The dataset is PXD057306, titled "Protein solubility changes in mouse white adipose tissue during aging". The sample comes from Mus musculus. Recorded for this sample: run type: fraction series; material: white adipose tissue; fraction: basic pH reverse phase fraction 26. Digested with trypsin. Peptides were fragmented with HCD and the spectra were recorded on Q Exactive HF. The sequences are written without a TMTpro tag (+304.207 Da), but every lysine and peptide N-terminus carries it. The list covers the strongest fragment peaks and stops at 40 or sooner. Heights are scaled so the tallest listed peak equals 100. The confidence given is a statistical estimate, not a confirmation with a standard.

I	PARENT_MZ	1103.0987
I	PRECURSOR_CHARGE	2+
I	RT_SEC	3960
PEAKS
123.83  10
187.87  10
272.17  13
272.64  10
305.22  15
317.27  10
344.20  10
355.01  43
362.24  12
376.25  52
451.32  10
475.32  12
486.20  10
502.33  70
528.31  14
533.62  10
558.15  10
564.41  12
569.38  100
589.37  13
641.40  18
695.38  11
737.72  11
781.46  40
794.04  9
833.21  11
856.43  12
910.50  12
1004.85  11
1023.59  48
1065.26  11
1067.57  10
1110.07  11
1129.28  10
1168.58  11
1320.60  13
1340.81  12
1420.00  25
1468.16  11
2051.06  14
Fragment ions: 272.17 (y2), 305.22 (cleaved tag), 376.25 (b1), 475.32 (b2), 569.38 (y5), 589.37 (b3), 781.46 (y7), 910.50 (y8), 1023.59 (y9), 1067.57 (b7)
Top candidate: AVNYSVEDIEPDLLAPR
Certainty: confident
Mods: only the fixed ones | Elemental formula: C92[13C]7H158N22[15N]2O32 | Monoisotopic mass: 2204.1650 Da | Mass error: +8.1 ppm | Share of listed intensity explained: 42% | Cleavages seen: 9 of 16 | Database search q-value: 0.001 | Species: Mus musculus